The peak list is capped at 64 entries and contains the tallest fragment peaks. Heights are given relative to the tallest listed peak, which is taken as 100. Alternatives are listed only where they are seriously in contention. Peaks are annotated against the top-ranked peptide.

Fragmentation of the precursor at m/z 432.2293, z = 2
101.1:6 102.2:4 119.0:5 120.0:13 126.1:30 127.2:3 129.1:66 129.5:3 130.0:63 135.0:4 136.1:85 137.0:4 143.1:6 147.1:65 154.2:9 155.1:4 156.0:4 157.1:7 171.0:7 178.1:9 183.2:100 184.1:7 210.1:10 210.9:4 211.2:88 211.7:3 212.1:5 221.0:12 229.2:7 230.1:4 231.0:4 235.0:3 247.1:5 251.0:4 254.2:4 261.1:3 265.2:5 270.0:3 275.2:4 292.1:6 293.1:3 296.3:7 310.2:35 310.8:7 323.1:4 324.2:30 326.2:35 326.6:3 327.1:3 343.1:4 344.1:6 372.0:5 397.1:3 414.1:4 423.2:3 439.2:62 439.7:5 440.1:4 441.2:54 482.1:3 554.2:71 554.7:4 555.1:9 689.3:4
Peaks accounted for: 147.1 -> y1 +K; 229.2 -> b2 +EV; 344.1 -> b3 +D; 441.2 -> b4 +P; 129.1 -> y1-H2O; 211.2 -> b2-H2O; 326.2 -> b3-H2O; 136.1 -> imm. Y
Proposed sequence: EVDPYIK
Confidence in the match: less likely
Next best: EVDPIYK [less likely]

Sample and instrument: For digestion, trypsin was used. Precursor fragmentation: HCD. MS2 resolution: low (0.5 m/z tolerance).